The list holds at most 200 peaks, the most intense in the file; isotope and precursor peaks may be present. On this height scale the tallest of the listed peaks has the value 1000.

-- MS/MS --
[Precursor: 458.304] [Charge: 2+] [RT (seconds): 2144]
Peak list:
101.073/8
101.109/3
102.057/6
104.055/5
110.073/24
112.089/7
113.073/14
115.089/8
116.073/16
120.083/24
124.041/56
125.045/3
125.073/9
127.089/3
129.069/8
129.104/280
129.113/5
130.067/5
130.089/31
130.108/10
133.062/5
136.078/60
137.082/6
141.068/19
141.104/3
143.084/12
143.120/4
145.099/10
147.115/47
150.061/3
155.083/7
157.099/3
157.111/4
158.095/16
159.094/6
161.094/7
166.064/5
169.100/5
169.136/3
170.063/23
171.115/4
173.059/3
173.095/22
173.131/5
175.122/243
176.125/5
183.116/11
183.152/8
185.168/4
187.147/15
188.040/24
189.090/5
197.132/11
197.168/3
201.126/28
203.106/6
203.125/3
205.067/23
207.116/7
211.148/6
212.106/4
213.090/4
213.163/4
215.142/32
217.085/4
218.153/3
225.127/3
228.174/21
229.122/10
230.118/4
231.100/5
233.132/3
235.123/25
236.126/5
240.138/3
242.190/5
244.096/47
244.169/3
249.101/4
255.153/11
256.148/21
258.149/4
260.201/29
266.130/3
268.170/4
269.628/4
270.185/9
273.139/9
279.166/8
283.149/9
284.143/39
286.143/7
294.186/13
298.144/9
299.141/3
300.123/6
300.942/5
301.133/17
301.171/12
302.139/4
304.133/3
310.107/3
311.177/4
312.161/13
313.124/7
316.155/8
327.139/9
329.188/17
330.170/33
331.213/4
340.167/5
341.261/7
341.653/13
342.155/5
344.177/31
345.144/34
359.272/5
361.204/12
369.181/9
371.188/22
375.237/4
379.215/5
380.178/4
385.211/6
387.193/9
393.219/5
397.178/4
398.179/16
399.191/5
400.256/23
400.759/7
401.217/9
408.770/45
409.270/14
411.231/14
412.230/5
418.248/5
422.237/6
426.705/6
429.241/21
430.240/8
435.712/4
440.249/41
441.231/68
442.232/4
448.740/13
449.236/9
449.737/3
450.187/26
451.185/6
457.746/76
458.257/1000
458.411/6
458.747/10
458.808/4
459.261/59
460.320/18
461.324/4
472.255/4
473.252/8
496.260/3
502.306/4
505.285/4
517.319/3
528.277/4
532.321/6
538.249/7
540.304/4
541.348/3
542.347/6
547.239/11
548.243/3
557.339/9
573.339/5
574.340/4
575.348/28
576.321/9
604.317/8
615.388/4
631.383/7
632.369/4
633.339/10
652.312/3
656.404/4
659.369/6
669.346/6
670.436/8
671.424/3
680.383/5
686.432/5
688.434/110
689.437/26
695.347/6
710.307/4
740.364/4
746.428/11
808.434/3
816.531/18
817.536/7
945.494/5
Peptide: VKIDTVIK
Est. probability: 99%
Mods: none
Intensity explained: 19%
Order not shown by the fragments: none
Peak labels: y1-H2O (129.10); y6 (688.43); y1 (147.12); y7++ (408.77); y1-NH3 (130.09); y2 (260.20); y5 (575.35); y6 iso1 (689.44); y7-NH3++ (400.26); b2 (228.17); y7 (816.53); y4 (460.32); y7++ iso1 (409.27); b5 (557.34); y7-NH3++ iso1 (400.76); y7 iso1 (817.54); b3 (341.26); b2-NH3 (211.15); y2-H2O (242.19); y3 (359.27); b6 (656.40); y4 iso1 (461.32); imm K (101.11)
Another precursor seems to contribute: STIQHLGTQDFK (3+, m/z 458.91): b2 (189.09); y2 (294.19); b4 (430.24); b6 (680.38); y6 (695.35); y7 (808.43); y8 (945.49)

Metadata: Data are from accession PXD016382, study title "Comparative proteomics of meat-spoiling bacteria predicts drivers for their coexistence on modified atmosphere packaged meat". Conditions of this sample: material: bacterial cells; medium: meat simulation medium; time: exponential growth phase. Protease for the digest: trypsin. Spectra from Q Exactive HF-X, fragmentation method HCD.